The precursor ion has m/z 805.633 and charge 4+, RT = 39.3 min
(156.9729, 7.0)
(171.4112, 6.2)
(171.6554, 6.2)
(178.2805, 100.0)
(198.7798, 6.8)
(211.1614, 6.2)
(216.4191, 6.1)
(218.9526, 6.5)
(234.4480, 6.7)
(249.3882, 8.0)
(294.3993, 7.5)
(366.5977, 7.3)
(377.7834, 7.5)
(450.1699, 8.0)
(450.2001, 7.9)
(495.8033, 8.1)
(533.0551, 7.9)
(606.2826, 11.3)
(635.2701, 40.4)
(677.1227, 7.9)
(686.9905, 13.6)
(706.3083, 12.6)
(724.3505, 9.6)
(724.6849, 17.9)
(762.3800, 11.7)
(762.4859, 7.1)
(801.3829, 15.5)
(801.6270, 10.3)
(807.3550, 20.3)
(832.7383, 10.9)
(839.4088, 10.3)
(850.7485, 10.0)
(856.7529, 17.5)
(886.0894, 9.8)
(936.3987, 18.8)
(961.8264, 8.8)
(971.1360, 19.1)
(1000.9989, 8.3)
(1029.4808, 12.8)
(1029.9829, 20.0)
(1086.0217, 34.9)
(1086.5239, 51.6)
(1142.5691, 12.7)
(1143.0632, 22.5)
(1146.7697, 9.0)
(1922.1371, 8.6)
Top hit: FYAAHHPFTM[Oxidation]PVREDLELIETAPEDM[Oxidation]K
Probability: 90%
Matched intensity: 45%
Bond coverage: 7 of 26
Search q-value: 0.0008
Source protein: Aspartate--tRNA(Asp/Asn) ligase (aspS, O32038)
Position in protein: 447-473
Organism: Bacillus subtilis
Order not fixed by the main ion series: F1-M10, P11-E17, P23-K27
Assigned peaks: y5 at 635.2701; y6 +A at 706.3083; y7 +T at 807.3550; y8 +E at 936.3987; y17²⁺ at 1000.9989; b17²⁺ at 1029.4808; b18²⁺ +L at 1086.0217; b18³⁺ at 724.3505; b19²⁺ +I at 1142.5691; precursor-NH3⁴⁺ at 801.3829; b18³⁺+i at 724.6849; precursor-NH3⁴⁺+i at 801.6270; b17²⁺+i at 1029.9829; b18²⁺+i at 1086.5239; b19²⁺+i at 1143.0632

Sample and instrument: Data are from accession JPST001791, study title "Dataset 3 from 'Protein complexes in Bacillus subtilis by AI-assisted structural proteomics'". Sample organism: Bacillus subtilis subsp. subtilis str. 168. Recorded for this sample: strain: 168; material: cells, soluble proteome; treatment: in-cell crosslinking with DSSO; extract: crosslinked peptides enriched by cation exchange and size exclusion chromatography. Enzyme used for proteolysis: trypsin. The spectra were recorded on Orbitrap Fusion Lumos.